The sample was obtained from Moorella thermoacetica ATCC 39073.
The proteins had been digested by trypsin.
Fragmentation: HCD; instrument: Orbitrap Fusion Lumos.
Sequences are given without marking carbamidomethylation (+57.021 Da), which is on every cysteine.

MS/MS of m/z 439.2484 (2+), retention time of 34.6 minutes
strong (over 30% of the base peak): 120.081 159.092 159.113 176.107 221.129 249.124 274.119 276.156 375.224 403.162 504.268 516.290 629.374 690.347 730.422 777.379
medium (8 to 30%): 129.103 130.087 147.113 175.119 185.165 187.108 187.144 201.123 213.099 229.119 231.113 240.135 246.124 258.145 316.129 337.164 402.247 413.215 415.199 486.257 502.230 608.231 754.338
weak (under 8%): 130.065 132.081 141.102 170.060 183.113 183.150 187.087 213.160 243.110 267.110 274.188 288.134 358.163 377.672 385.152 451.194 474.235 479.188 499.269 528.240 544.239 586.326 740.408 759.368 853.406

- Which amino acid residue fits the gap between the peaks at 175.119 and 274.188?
  For a gap of 99.069, the match is valine (V), with residue mass 99.068.

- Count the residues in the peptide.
  It has 7 residues.

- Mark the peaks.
  175.119: y1 +R; 274.188: y2 +V; 402.247: y3 +Q; 516.290: y4 +N; 629.374: y5 +I; 730.422: y6 +T; 249.124: b2 +FT; 231.113: b2-H2O; 221.129: a2; 120.081: Imm-F

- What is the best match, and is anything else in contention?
  FTINQVR
Confidence: confident
Probable second peptide in the scan: VSWEVEK [z=2] - 147.113: y1; 187.108: b2; 276.156: y2; 375.224: y3; 502.230: b4; 504.268: y4; 690.347: y5; 777.379: y6